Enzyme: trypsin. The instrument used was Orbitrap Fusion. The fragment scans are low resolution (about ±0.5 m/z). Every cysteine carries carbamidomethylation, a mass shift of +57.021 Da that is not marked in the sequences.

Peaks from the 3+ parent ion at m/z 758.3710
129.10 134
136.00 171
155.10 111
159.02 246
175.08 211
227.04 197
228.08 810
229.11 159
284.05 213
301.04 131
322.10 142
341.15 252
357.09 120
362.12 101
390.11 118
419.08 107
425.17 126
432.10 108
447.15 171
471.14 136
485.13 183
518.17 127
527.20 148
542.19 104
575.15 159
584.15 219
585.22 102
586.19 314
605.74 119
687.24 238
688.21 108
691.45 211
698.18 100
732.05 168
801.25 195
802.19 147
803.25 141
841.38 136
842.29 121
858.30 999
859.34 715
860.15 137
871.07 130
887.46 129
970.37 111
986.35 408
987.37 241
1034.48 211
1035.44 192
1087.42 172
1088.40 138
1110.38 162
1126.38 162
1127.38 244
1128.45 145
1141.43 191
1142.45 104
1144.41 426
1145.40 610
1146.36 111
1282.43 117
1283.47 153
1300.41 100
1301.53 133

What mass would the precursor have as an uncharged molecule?
2272.091 Da, which is the difference m/z − 1.00728 multiplied by 3.

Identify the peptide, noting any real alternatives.
INLWGPEYGVGTQGNTTYFR
Conf.: 0.99

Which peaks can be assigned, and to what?
136.00 → imm. Y
159.02 → imm. W
175.08 → y1
228.08 → b2
322.10 → y2
341.15 → b3
485.13 → y3
527.20 → b4
584.15 → b5
585.22 → b5 isotope
586.19 → y4
687.24 → y5
688.21 → y5 isotope
801.25 → y6
858.30 → y7
986.35 → y8
987.37 → y8 isotope
1087.42 → y9
1088.40 → y9 isotope
1126.38 → y10-H2O
1127.38 → y10-NH3
1128.45 → y10-NH3 isotope
1144.41 → y10
1283.47 → y12-NH3
1300.41 → y12